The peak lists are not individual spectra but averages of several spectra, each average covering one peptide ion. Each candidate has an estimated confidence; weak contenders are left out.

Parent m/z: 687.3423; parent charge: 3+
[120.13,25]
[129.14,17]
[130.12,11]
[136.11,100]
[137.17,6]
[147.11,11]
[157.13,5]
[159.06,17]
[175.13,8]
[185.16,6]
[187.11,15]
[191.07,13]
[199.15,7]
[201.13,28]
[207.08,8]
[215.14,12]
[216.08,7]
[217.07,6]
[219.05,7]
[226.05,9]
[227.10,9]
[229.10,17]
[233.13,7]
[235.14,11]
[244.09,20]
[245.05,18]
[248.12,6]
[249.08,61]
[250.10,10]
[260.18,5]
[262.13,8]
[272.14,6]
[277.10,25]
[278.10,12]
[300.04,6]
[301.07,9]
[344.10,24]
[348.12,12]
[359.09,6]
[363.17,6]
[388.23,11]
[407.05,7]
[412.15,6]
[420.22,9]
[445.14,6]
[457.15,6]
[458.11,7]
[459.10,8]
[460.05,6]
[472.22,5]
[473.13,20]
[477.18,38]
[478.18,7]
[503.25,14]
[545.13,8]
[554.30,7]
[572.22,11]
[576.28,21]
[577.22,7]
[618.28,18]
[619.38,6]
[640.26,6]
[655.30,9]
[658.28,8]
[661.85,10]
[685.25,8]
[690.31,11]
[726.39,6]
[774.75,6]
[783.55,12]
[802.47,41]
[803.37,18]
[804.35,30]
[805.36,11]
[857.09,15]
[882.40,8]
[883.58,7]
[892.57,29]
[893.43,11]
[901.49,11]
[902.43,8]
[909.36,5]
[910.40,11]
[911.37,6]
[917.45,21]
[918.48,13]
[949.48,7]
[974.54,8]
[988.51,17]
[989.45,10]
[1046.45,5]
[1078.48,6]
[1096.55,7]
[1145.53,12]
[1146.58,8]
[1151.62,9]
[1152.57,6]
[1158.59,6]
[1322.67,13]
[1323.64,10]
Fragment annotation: Imm-F 120.13 | y1-H2O 129.14 | Imm-Y 136.11 | y1 147.11 | Imm-W 159.06 | a2 249.08 | y2 260.18 | b2 277.10 | b3 348.12 | y3 388.23 | b4-H2O 477.18 | b4-H2O iso1 478.18 | y4 503.25 | b10(2+) 572.22 | y9(2+) 576.28 | y5 618.28 | y5 iso1 619.38 | y11(2+) 661.85 | y12(2+) 726.39 | y13(2+) 783.55 | y6 804.35 | y6 iso1 805.36 | y14(2+) 857.09 | y15(2+) 892.57 | b8 909.36 | y7 917.45 | y7 iso1 918.48 | y8 988.51 | y8 iso1 989.45 | y9 1151.62 | y9 iso1 1152.57 | y11 1322.67 | y11 iso1 1323.64
Peptide candidates: {"IYAFNEGNYALWDDKLK": "99%"}
Modifications: none
Elemental formula: C97H138N22O28
Intensity explained: 49%
Order taken from the database: I1-Y2, G7-N8

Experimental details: The specimen is from Zea mays. Acquired with HCD fragmentation. Fragment masses are of low resolution, good to about 0.5 m/z.